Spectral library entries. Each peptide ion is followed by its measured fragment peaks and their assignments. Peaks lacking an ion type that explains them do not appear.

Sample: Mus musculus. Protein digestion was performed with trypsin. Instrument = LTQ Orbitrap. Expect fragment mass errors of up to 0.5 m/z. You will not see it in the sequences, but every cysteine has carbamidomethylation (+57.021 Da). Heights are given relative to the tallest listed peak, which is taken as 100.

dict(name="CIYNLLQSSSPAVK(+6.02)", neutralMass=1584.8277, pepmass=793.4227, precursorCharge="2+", peak_list=[(420.3, 100, "y4"), (507.2, 55, "y5"), (594.4, 51, "y6"), (646.3, 24, "b5-H2O"), (663.3, 30, "y7-H2O"), (664.2, 75, "b5"), (681.4, 74, "y7"), (809.4, 46, "y8"), (905.4, 38, "b7"), (922.5, 93, "y9"), (992.3, 18, "b8"), (1061.5, 20, "b9-H2O"), (1079.3, 50, "b9"), (1148.4, 65, "b10-H2O"), (1166.4, 97, "b10"), (1312.7, 45, "y12"), (1415.6, 22, "b13-H2O"), (1433.6, 61, "b13")])
Confidence: 99%